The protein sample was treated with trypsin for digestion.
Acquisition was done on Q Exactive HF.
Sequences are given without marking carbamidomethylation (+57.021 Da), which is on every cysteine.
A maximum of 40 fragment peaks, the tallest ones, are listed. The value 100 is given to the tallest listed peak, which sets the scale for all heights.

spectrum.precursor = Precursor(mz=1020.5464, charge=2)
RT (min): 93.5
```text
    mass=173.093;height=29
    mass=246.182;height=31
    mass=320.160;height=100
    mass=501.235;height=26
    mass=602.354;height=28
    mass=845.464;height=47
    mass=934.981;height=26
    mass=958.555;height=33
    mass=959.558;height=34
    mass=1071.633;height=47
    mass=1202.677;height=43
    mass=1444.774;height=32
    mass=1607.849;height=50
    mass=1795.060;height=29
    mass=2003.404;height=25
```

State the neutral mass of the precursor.
2039.078 Da. Working: subtract the proton mass 1.00728 from the m/z, then multiply by 2.

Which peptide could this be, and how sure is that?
{"TAFIYNQMLIKDQEVVK": 0.99}

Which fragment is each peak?
173.093,b2
246.182,y2
320.160,b3
602.354,y5
845.464,y7
958.555,y8
959.558,y8 isotope
1071.633,y9
1202.677,y10
1444.774,y12
1607.849,y13

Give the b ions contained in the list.
b2 and b3.

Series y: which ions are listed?
y2, y5, y7, y8, y9, y10, y12 and y13.

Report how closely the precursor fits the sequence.
The calculated value is m/z 1020.5454, and the resulting error is +1.0 ppm.